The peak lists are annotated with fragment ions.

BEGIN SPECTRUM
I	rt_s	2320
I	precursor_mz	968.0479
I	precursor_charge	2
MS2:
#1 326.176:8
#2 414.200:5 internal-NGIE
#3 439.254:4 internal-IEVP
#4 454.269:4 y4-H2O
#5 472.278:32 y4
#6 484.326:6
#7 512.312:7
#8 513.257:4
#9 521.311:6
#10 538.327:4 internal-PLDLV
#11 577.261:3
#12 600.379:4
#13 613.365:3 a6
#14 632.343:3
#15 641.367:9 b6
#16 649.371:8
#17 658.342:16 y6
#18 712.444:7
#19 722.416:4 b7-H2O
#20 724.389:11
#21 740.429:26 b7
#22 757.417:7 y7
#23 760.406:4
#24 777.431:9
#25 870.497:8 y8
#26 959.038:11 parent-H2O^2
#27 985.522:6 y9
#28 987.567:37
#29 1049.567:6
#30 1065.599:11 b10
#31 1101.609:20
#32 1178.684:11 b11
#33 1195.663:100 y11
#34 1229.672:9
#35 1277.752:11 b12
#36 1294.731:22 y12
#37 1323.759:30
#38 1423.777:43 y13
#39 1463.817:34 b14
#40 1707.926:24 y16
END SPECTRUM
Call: KVNGIEVPLDLVGEPLDK 99%
Molecular formula: C87H147N21O28
Calculated mass: 1934.0724 Da
Precursor error: +4.5 ppm
Explained intensity: 68%
Backbone bonds with an ion: 9 of 17
Observed mass: 1934.081 Da
Residues whose order the peaks leave open: K1-V2, N3-I5, P8-L9, G13-E14, P15-K18

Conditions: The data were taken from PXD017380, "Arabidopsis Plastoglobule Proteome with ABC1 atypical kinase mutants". The biological material was derived from Arabidopsis thaliana. Recorded for this sample: strain: Col-0; time: 2.5 weeks growth; medium: soil, 16 hour photoperiod. Digestion protease: trypsin. The mass spectrometer was Q Exactive.